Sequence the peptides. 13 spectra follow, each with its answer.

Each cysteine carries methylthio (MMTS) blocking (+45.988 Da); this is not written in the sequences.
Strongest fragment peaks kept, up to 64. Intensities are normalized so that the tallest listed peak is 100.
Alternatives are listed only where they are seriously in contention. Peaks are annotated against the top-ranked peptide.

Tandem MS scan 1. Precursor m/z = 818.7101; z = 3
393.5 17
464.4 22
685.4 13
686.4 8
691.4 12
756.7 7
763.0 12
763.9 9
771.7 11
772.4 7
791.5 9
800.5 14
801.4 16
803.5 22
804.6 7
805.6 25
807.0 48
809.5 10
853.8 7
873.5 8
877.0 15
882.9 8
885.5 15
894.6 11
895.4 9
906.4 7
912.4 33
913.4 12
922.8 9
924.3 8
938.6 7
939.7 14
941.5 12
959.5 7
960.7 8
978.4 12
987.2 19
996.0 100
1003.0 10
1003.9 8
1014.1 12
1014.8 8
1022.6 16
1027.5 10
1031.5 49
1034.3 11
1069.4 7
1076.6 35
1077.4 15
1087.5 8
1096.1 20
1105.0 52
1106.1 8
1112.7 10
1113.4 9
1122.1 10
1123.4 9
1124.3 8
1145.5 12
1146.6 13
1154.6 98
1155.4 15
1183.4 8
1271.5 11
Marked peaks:
996.0  b17^2
1154.6  b20^2
1105.0  b19^2
1031.5  b18^2
912.4  b8
805.6  y7
464.4  y4
1096.1  b19-H2O^2
987.2  b17-H2O^2
393.5  y3
1022.6  b18-H2O^2
885.5  y15^2
939.7  b16^2
685.4  b6
913.4  b8 13C
691.4  y6
894.6  b8-H2O
1027.5  b9
1183.4  y10
873.5  b15-H2O^2
686.4  b6 13C
Proposed sequence: VLTELENIDDECDNNNIAFVK
Est. probability: 0.90
Next best: none
Observed mass: 2453.108 Da

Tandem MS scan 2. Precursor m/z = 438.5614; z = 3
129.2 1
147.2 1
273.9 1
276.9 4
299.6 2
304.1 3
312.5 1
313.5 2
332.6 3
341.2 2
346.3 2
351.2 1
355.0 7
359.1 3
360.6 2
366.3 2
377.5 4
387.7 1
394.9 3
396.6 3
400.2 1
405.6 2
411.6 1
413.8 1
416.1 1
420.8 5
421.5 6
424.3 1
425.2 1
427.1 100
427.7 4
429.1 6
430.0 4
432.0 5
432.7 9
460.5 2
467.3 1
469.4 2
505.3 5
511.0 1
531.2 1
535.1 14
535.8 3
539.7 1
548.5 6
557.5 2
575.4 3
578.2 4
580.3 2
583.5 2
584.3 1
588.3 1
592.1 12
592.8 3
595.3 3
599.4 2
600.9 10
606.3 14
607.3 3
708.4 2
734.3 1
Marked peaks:
606.3  y5
592.1  y10-H2O^2
600.9  y10^2
432.7  parent-H2O^3
505.3  y4
607.3  y5 13C
580.3  b5
Proposed sequence: ISHELQTQTEK
Est. probability: 0.99
Next best: none
Observed mass: 1312.662 Da

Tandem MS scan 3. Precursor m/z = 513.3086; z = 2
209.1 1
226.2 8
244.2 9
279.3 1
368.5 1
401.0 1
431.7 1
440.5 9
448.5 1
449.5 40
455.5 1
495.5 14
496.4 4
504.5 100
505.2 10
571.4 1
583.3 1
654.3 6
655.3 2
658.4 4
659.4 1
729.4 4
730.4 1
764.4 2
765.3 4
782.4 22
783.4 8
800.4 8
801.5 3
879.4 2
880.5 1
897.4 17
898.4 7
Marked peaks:
504.5  parent-H2O^2
449.5  y9^2
782.4  b8
897.4  y9
440.5  b9^2 or y9-H2O^2
244.2  y2
226.2  b2
783.4  b8 13C
800.4  y8
898.4  y9 13C
654.3  b7
658.4  y6
729.4  y7
765.3  b8-NH3
801.5  y8 13C
655.3  b7 13C
764.4  b8-H2O
730.4  y7 13C
659.4  y6 13C
Proposed sequence: KPAASQAKPK
Est. probability: 0.99
Next best: none
Observed mass: 1024.603 Da

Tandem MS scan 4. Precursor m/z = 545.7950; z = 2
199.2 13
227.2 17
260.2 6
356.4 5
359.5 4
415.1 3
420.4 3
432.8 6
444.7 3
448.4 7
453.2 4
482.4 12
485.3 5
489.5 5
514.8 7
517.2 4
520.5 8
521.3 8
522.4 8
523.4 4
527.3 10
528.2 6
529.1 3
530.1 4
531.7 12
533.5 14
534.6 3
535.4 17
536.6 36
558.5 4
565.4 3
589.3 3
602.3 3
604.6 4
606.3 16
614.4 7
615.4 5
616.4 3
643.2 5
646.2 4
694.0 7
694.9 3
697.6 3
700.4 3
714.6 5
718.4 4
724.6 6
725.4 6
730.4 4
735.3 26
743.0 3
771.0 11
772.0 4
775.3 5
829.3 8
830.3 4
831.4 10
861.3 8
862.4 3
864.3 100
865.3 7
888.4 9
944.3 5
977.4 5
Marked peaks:
864.3  y8
536.6  parent-H2O^2
735.3  y7
535.4  y5
227.2  b2
606.3  y6
199.2  a2
831.4  b8
865.3  y8 13C
448.4  y4
260.2  y2
485.3  b4
718.4  y7-NH3
517.2  y5-H2O
589.3  y6-NH3
700.4  b7
Proposed sequence: LLEEASGMLK
Est. probability: 0.99
Next best: none
Observed mass: 1089.575 Da

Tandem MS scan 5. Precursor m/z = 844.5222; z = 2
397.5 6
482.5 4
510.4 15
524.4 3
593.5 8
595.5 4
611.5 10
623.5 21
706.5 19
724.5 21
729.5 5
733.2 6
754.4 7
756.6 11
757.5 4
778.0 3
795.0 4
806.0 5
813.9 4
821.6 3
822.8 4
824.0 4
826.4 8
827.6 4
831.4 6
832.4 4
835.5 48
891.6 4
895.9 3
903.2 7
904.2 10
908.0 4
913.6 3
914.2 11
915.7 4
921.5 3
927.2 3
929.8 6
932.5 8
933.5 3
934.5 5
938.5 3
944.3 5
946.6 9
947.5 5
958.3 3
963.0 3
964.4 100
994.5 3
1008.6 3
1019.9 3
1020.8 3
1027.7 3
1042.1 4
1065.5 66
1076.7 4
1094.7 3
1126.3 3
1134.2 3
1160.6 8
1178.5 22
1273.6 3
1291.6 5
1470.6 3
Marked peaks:
964.4  y8
1065.5  y9
835.5  parent-H2O^2
1178.5  y10
724.5  b7
623.5  b6
706.5  b7-H2O
510.4  b5
1160.6  y10-H2O
754.4  y6
1291.6  y11
934.5  b9
595.5  a6
482.5  a5
795.0  y14^2
821.6  b8
Proposed sequence: VILALLTPLPLYYAK
Est. probability: 0.99
Next best: none
Observed mass: 1687.030 Da

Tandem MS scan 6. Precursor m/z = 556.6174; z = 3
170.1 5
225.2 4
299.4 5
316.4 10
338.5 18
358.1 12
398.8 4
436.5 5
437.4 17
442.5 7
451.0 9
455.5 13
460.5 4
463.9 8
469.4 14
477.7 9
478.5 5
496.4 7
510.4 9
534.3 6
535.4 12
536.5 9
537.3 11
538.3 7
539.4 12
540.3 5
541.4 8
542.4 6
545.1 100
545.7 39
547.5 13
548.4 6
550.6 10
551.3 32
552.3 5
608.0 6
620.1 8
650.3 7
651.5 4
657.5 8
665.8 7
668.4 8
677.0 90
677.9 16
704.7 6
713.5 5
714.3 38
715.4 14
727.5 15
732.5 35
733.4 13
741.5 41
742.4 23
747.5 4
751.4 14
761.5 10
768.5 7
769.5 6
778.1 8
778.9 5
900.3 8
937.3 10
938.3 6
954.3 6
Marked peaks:
677.0  y10^2
741.5  y11^2
714.3  y5
732.5  y11-H2O^2
551.3  y4
437.4  y3
715.4  y5 13C
358.1  y5^2
477.7  b7^2
451.0  y6^2
620.1  y9^2
768.5  b6
665.8  b10^2
552.3  y4 13C
747.5  b11^2
Proposed sequence: WENKPLWYNVYR
Est. probability: 0.99
Next best: none
Observed mass: 1666.830 Da

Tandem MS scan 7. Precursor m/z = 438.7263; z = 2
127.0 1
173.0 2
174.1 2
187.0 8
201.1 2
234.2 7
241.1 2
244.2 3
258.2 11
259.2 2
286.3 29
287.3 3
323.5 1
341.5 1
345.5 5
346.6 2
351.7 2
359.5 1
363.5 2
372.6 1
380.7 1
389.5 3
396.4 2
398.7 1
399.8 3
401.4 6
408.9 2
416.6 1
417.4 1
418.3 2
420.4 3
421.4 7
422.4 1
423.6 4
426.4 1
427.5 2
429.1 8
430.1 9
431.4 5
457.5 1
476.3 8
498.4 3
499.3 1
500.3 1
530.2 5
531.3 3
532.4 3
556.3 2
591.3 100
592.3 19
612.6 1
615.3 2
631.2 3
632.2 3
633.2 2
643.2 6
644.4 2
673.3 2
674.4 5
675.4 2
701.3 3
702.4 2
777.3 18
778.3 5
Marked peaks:
591.3  y5
286.3  b2
592.3  y5 13C
777.3  y6
258.2  a2
430.1  parent-H2O^2
476.3  y4
234.2  y2
401.4  b3
643.2  b5
778.3  y6 13C
644.4  b5 13C
Proposed sequence: VWDLESK
Est. probability: 0.99
Next best: none
Observed mass: 875.438 Da

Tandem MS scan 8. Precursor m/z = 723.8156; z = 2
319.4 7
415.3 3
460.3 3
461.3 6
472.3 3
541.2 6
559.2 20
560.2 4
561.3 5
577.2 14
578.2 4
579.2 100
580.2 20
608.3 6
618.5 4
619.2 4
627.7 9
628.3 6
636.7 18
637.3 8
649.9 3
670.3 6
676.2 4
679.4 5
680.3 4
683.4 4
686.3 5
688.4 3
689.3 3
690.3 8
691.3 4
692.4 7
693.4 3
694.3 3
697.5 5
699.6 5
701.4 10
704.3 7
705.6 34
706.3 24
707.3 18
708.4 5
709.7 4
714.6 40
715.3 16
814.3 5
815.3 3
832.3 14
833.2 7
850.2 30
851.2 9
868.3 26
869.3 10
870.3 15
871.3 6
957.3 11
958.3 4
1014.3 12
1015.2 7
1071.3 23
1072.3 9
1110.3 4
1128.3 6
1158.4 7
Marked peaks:
579.2  y5
714.6  parent-H2O^2
850.2  b10-H2O
868.3  b10
1071.3  y10
580.2  y5 13C
559.2  b8-H2O
636.7  y13^2
870.3  y7
577.2  b8
1014.3  y9
957.3  y8
869.3  b10 13C
1072.3  y10 13C
627.7  y13-H2O^2
1015.2  y9 13C
1158.4  y11
1128.3  b12
871.3  y7 13C
561.3  y5-H2O
560.2  b8-H2O 13C
578.2  b8 13C
958.3  y8 13C
1110.3  b12-H2O
Proposed sequence: SSGGSGGSYQPYGDK
Est. probability: 0.90
Next best: none
Observed mass: 1445.617 Da

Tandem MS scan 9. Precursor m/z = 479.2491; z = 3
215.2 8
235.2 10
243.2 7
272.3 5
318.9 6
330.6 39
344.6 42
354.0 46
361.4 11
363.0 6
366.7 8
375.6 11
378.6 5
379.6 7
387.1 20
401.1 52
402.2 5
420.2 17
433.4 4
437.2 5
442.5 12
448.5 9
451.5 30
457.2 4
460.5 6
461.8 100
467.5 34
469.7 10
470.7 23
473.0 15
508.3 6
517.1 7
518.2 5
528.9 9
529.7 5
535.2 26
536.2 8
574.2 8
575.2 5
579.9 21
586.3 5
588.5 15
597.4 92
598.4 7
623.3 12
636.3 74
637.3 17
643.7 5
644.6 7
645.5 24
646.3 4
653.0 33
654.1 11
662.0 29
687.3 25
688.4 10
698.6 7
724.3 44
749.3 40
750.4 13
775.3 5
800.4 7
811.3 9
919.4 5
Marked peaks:
597.4  y10^2
636.3  y5
401.1  b7^2
344.6  b6^2
749.3  y6
451.5  b8^2
662.0  y11^2
535.2  y4
687.3  b6
645.5  b11^2
637.3  y5 13C
750.4  y6 13C
375.6  y6^2
688.4  b6 13C
528.9  y9^2
536.2  y4 13C
574.2  b5
215.2  a2
243.2  b2
800.4  b7
460.5  y8^2
919.4  y8
Proposed sequence: IEHHGILTSWDK
Est. probability: 0.99
Next best: none
Observed mass: 1434.725 Da

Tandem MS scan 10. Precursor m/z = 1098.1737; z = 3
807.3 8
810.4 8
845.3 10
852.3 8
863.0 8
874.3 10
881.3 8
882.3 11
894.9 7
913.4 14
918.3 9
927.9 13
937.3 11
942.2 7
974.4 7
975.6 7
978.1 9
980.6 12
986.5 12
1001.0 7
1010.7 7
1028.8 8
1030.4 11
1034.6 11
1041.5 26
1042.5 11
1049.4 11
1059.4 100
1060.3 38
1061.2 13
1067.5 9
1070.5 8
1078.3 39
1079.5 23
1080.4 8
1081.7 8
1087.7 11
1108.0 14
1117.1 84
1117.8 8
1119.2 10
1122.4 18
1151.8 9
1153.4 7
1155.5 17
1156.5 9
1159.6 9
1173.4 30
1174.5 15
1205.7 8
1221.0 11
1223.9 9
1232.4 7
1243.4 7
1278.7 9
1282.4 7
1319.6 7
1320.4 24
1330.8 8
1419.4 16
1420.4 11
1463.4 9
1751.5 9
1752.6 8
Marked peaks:
1059.4  b9
1060.3  b9 13C
1173.4  b10
1041.5  b9-H2O
1155.5  b10-H2O
1174.5  b10 13C
1108.0  b20^2
927.9  b17-H2O^2
986.5  b18^2
1034.6  b19-H2O^2
1221.0  b22^2
937.3  b17^2
845.3  b7
1156.5  b10-H2O 13C
1319.6  b24^2
Proposed sequence: HFYVANLTINPDVTSSLVNQPEPTEADACT
Est. probability: 0.90
Next best: none
Observed mass: 3291.499 Da

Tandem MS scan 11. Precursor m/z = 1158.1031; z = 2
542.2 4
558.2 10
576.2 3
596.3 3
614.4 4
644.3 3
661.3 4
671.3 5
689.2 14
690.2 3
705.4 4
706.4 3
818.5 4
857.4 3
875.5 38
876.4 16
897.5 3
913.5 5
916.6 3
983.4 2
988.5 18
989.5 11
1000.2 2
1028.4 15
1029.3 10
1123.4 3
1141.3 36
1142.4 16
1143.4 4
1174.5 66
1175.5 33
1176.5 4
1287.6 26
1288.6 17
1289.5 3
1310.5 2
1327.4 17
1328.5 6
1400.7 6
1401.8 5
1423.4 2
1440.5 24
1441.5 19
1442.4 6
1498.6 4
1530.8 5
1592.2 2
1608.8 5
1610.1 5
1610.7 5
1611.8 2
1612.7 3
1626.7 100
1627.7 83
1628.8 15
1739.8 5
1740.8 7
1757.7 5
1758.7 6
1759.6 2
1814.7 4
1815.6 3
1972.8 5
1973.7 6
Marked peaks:
1626.7  y15
1627.7  y15 13C
1174.5  y11
875.5  y9
1141.3  b10
1175.5  y11 13C
1287.6  y12
1440.5  b12
1441.5  b12 13C
988.5  y10
1327.4  b11
1288.6  y12 13C
1142.4  b10 13C
876.4  y9 13C
1028.4  b9
689.2  b6
989.5  y10 13C
558.2  y6
1029.3  b9 13C
1400.7  y13
1328.5  b11 13C
1973.7  b18 13C
1608.8  y15-H2O
1401.8  y13 13C
1610.7  b14
1972.8  b18
1757.7  b15
671.3  b6-H2O
661.3  a6
705.4  y7
818.5  y8
1814.7  b16
857.4  y9-H2O
690.2  b6 13C
1815.6  b16 13C
644.3  y12^2
576.2  b5
1123.4  b10-H2O
1611.8  b14 13C
1000.2  a9
Proposed sequence: MGEEELPELIWIGLFGGTVPK
Est. probability: 0.99
Next best: none
Observed mass: 2314.192 Da

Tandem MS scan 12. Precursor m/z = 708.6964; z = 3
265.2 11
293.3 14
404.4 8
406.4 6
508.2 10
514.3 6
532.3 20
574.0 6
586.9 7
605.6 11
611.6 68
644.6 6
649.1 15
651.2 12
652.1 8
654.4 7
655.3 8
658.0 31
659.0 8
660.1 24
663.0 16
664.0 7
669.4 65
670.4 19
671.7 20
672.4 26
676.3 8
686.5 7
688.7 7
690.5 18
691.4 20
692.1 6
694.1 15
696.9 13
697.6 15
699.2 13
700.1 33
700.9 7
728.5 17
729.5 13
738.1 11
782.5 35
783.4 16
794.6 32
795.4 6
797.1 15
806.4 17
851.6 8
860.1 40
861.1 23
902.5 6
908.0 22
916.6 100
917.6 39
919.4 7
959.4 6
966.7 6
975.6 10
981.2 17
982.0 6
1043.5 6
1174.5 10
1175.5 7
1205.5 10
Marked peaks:
916.6  y15^2
611.6  y10^2 or y15^3
669.4  y5
860.1  y14^2
782.5  y6
794.6  y13^2
660.1  y11^2
671.7  b11^2
532.3  y4
670.4  y5 13C
806.4  b6
728.5  b12^2
981.2  y16^2
783.4  y6 13C
663.0  b11-H2O^2
797.1  b13^2
293.3  b2
265.2  a2
738.1  y12^2
975.6  b16^2
1205.5  b10
404.4  y3
919.4  y7
406.4  b3
514.3  y4-H2O
966.7  b16-H2O^2
Proposed sequence: YELMLRPSQSHLHQTQR
Est. probability: 0.99
Next best: none
Observed mass: 2123.067 Da

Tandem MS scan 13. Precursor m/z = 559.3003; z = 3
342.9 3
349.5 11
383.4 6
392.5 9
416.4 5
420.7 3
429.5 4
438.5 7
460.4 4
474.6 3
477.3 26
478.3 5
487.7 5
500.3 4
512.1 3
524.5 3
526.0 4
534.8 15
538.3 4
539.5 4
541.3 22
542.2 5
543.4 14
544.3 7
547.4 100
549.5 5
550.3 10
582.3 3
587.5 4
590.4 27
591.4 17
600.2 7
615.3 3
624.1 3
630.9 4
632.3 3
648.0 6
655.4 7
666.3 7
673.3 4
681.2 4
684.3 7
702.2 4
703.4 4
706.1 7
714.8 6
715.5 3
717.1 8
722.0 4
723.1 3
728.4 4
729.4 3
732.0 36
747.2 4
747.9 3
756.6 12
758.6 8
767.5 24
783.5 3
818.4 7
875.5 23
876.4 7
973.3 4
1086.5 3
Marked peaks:
590.4  y5
477.3  y4
767.5  y15^2
875.5  y8
534.8  b12-H2O^2
756.6  b16-H2O^2
717.1  y14^2
758.6  y15-H2O^2
876.4  y8 13C
684.3  b8-H2O
438.5  y8^2
818.4  y7
630.9  y12^2
615.3  b7
783.5  b9-H2O
1086.5  b12
Proposed sequence: AATTAQASVGDLLQTTK
Est. probability: 0.99
Next best: none
Observed mass: 1674.879 Da

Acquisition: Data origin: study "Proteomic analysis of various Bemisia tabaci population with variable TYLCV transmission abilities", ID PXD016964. The sample comes from Bemisia tabaci. Conditions of this sample: material: whole adult insects; medium: cotton seedlings. The proteins had been digested by trypsin. These spectra were measured on LTQ Orbitrap Velos. Fragment tolerance: 0.5 m/z.